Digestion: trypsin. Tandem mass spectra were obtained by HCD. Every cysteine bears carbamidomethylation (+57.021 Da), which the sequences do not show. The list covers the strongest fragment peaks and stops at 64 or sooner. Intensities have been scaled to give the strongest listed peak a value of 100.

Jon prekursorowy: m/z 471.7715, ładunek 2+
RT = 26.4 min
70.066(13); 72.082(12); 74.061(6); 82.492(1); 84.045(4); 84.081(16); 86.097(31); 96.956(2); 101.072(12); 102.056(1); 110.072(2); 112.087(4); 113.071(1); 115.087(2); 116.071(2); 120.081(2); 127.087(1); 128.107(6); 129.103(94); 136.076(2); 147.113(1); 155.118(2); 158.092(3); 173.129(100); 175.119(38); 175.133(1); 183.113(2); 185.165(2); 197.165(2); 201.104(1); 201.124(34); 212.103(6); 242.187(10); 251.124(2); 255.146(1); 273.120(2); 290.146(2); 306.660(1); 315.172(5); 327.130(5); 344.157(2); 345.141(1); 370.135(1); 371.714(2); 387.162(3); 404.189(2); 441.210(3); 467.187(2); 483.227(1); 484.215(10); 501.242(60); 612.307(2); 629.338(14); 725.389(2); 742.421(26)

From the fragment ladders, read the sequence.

Neutral precursor mass: 941.528 Da, from m/z 471.7715 at charge 2+.

y series, C-terminal end first, starting from the mass of water plus a proton (19.018):
y1 175.119: +156.101 = R
y2 290.146: +115.027 = D
y3 404.189: +114.043 = N
y4 501.242: +97.053 = P
y5 629.338: +128.096 = K
y6 742.421: +113.083 = L/I
Spacing between the final y ion and MH+: 200.11 = a gap consistent with L/I + S, or T + V

Combined: <gap 200.11>LKPNDR. These steps give only the mass of each gap. Leu and Ile weigh the same, so both are written L.

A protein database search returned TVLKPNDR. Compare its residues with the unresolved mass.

200.11 Da is TV, whose residues add up to 200.116.
The whole peptide comes to 941.529 Da, against 941.528 measured.

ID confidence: 99%
Fragment annotation:
ion	m/z
y1	175.119
y2	290.146
y3	404.189
y4	501.242
y4²⁺	251.124
y5	629.338
y5²⁺	315.172
y6	742.421
y6²⁺	371.714
b2	201.124
y1-NH3	158.092
y2-NH3	273.120
y3-NH3	387.162
y4-H2O	483.227
y4-NH3	484.215
y5-NH3	612.307
y5-NH3²⁺	306.660
y6-NH3	725.389
b2-H2O	183.113
a1	74.061
a2	173.129
PN internal	212.103
LK internal	242.187
PND internal	327.130
imm. P	70.066
imm. V	72.082
imm. K-NH3	84.081
imm. L/I	86.097
imm. R-NH3	112.087